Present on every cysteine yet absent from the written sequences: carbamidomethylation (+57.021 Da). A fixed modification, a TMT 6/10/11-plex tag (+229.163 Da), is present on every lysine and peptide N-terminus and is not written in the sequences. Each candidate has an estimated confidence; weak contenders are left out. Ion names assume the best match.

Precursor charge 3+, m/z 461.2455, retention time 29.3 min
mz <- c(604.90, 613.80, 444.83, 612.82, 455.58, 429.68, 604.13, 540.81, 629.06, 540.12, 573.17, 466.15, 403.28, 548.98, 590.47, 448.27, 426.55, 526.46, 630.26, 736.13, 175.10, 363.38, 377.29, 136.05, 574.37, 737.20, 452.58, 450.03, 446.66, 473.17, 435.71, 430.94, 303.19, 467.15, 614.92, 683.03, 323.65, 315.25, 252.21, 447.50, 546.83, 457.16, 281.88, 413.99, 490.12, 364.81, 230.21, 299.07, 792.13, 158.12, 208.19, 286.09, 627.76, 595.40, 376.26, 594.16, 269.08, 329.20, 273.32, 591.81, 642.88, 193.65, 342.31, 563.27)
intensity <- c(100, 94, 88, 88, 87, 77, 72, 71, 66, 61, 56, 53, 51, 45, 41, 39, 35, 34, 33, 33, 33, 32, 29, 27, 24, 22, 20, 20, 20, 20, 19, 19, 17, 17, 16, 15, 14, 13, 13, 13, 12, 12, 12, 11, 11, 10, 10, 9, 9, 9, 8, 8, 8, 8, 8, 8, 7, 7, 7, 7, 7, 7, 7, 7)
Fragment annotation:
175.10	y1
303.19	y2
466.15	y3
629.06	y4
315.25	y4²⁺
792.13	y5
193.65	b1²⁺
590.47	b3
377.29	b4²⁺
540.12	b6²⁺
604.13	b7²⁺
158.12	y1-NH3
286.09	y2-NH3
448.27	y3-H2O
595.40	b7-H2O²⁺
455.58	precursor-H2O³⁺
136.05	imm Y
467.15	y3+i
630.26	y4+i
Matches: {"RGFYYYQR": "99%"}
Elemental formula: C63[13C]4H93N16[15N]O15 | Monoisotopic mass: 1380.7142 Da | Precursor error: +0.4 ppm | Cleavages seen: 6 of 7 | Neutral mass: 1380.715 Da | Residues whose order the peaks leave open: G2-F3

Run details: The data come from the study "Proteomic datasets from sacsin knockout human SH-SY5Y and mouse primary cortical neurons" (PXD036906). In terms of species, the sample is from Mus musculus. Peptides were generated by digestion with trypsin. Fragmentation = CID. Expect fragment mass errors of up to 0.5 m/z.